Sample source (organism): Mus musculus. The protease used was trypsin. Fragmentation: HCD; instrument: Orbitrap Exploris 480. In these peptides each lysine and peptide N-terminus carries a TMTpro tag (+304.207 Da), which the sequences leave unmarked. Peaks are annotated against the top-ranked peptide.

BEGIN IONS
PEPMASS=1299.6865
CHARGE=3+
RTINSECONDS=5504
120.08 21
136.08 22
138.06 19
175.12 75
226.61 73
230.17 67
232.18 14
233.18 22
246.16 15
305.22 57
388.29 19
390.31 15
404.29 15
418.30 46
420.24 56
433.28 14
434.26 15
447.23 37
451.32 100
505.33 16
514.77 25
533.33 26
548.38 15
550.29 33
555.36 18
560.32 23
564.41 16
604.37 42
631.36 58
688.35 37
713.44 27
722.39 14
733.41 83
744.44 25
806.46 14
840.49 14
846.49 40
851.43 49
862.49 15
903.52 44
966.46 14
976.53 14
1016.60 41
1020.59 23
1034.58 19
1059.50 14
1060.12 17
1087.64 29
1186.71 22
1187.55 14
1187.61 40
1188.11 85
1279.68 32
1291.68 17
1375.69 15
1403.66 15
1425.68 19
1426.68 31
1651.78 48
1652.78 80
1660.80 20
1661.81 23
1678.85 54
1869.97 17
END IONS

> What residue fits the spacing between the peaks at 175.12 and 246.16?
Observed difference: 71.04. Matching residue: alanine (A). Residue mass: 71.04.

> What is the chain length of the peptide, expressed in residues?
The peptide has 31 residues.

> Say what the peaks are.
175.12 [y1 +R], 246.16 [y2 +A], 722.39 [y6], 851.43 [y7 +E], 966.46 [y8 +D], 1425.68 [y13], 1651.78 [y15 +PE], 420.24 [b1 +D], 533.33 [b2 +L], 604.37 [b3 +A], 733.41 [b4 +E], 846.49 [b5 +I], 903.52 [b6 +G], 1016.60 [b7 +I], 1087.64 [b8 +A], 1186.71 [b9 +V], 505.33 [a2], 120.08 [imm F], 305.22 [whole tag], 1426.68 [y13 iso1], 1652.78 [y15 iso1]

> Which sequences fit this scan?
DLAEIGIAVGNNDVKQPEGTGMIDEEFTVAR [firm, 99%]